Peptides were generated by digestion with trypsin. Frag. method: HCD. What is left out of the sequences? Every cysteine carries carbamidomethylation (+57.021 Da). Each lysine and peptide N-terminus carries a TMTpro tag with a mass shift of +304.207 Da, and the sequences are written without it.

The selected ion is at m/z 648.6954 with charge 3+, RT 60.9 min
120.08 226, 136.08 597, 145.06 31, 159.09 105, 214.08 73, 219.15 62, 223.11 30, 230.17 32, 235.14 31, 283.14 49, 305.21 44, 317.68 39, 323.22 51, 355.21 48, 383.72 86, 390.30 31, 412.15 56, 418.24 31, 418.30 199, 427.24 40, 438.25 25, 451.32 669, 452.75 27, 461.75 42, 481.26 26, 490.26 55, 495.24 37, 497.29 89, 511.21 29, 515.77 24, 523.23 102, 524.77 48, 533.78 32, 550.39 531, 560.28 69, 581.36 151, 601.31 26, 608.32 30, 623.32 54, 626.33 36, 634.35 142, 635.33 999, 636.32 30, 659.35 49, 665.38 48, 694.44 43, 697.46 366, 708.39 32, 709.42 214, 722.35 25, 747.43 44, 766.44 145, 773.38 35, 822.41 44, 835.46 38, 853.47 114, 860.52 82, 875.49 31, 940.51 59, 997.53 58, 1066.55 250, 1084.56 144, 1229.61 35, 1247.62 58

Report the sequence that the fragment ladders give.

The precursor's neutral mass is 1943.064 Da, given m/z 648.6954 and charge 3+.

y series from the C-terminal end, starting value H2O + H+ (19.018):
y1 451.32: +432.30 = K(+304.21)
y2 550.39: +99.07 = V
y3 697.46: +147.07 = F
y4 860.52: +163.06 = Y
From the final y ion to the whole peptide (MH+): 1083.55 = a stretch that the mass alone does not identify

Beginning at a proton (1.007), read the b ions from the N-terminus:
b1 418.30: +417.29 = L/I with the terminal +304.21
b2 581.36: +163.06 = Y
b3 709.42: +128.06 = Q
b4 766.44: +57.02 = G
b5 853.47: +87.03 = S
b6 940.51: +87.04 = S
b7 997.53: +57.02 = G
b8 1084.56: +87.03 = S
b9 1247.62: +163.06 = Y
The last b ion falls 678.44 short of MH+ minus water, which corresponds to a stretch that the mass alone does not identify

Answer: the peptide is IYQGSSGSYFVK, with calculated mass 1943.065 Da. Note that the steps do not separate L from I.

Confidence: 0.99
Peak assignments:
mz,ion
451.32,y1+
550.39,y2+
697.46,y3+
860.52,y4+
418.30,b1+
581.36,b2+
709.42,b3+
766.44,b4+
853.47,b5+
940.51,b6+
997.53,b7+
1084.56,b8+
1247.62,b9+
835.46,b5-H2O+
1066.55,b8-H2O+
1229.61,b9-H2O+
390.30,a1+
145.06,internal-GS
120.08,imm. F
136.08,imm. Y
305.21,cleaved tag